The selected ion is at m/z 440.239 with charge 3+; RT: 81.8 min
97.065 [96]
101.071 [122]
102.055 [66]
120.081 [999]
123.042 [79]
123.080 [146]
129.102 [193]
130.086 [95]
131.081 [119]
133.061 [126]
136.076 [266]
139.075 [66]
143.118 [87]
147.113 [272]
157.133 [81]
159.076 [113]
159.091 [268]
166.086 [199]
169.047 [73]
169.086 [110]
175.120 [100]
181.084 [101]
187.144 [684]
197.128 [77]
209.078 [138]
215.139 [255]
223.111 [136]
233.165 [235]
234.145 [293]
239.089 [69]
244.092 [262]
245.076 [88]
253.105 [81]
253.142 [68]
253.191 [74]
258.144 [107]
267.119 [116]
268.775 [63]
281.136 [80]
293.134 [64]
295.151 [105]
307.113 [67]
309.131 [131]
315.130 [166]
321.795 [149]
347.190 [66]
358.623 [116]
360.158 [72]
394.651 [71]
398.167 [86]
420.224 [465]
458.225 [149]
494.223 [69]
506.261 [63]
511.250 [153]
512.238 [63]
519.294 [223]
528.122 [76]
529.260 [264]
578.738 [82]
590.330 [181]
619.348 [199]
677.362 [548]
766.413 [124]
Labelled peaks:
- y1, 147.113
- y2, 234.145
- y3, 420.224
- y4, 519.294
- y5, 590.330
- y6, 677.362
- b2, 215.139
- b4, 458.225
- b5, 529.260
- y1-H2O, 129.102
- y1-NH3, 130.086
- b2-H2O, 197.128
- b5-H2O, 511.250
- b5-NH3, 512.238
- a2, 187.144
- int. SAV, 258.144
- int. DQA, 315.130
- Q immonium, 101.071
- W immonium, 159.091
Proposed sequence: TIDQALSAVWSK, 99%
Formula: C59H95N15O19 | Bond coverage: 9 of 11 | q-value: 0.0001

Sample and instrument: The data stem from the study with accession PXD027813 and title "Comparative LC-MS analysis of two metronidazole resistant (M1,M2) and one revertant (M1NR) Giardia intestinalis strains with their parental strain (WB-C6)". Sampled organism(s): Giardia lamblia ATCC 50803. Sample conditions: material: trophozoite cells; medium: TYI-S-33; strain: WB-C6; genotype: parental, metronidazole sensitive. Peptides were produced with trypsin as the protease. Mass spectrometer: Q Exactive Plus. Fragmentation method: HCD.